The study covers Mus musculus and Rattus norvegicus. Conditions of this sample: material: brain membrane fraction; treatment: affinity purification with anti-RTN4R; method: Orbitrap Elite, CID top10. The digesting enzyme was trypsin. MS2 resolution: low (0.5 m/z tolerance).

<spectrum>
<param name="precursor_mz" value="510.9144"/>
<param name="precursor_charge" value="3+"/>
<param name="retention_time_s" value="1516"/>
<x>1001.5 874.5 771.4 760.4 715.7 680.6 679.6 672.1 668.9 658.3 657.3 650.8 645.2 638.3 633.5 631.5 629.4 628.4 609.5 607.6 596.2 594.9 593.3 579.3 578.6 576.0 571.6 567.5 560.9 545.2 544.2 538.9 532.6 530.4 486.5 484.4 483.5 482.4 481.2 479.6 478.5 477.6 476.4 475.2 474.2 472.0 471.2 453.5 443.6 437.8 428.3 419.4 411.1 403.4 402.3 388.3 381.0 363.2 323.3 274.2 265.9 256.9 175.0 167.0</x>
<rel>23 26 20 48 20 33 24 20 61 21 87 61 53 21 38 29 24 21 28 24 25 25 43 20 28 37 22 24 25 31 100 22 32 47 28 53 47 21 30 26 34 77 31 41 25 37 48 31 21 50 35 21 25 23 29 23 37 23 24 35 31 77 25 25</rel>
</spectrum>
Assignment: H[+57.0215]ADYLNDDQKVR
Probability: 55%
Other contenders: [+57.0215]-HADYLNDDQKVR, probability 35%
The doubt is over which residue is modified.
Observed mass: 1529.721 Da
Labelled peaks (first sequence): 167.0 a1; 175.0 y1; 265.9 y4++; 274.2 y2; 323.3 y5++; 363.2 b3-H2O; 381.0 y6++; 402.3 y3; 437.8 y7++; 443.6 b7++; 530.4 y4; 544.2 b4; 545.2 b4 13C; 576.0 y9++; 628.4 y5-NH3; 629.4 b10++; 633.5 y10++; 657.3 b5; 658.3 b5 13C; 668.9 y11++; 760.4 y6; 771.4 b6; 874.5 y7; 1001.5 b8